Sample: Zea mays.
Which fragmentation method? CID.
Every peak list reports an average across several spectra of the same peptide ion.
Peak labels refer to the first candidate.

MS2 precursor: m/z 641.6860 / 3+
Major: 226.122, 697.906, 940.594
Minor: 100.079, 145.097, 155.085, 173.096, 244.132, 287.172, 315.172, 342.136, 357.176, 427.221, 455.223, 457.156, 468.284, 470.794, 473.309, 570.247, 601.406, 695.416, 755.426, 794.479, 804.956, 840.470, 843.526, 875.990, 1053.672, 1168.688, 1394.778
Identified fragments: 145.097 (a2+); 155.085 (b2-H2O+); 173.096 (b2+); 226.122 (b3-H2O+); 244.132 (b3+); 287.172 (a4+); 315.172 (b4+); 342.136 (internal DPE); 357.176 (internal AAVD); 455.223 (internal PEDI); 457.156 (internal DPED); 468.284 (internal PLEK); 470.794 (y8++); 473.309 (y4+); 601.406 (y5+); 695.416 (internal PLEKVQ); 697.906 (y12++); 755.426 (y13++); 804.956 (y14++); 840.470 (y15++); 843.526 (y7+); 875.990 (y16++); 940.594 (y8+); 1053.672 (y9+); 1168.688 (y10+); 1394.778 (y12+)
Proposed peptides:
* ATAAVDPEDIPLEKVQVK 99%
PTMs: none; Chemical formula: C85H143N21O29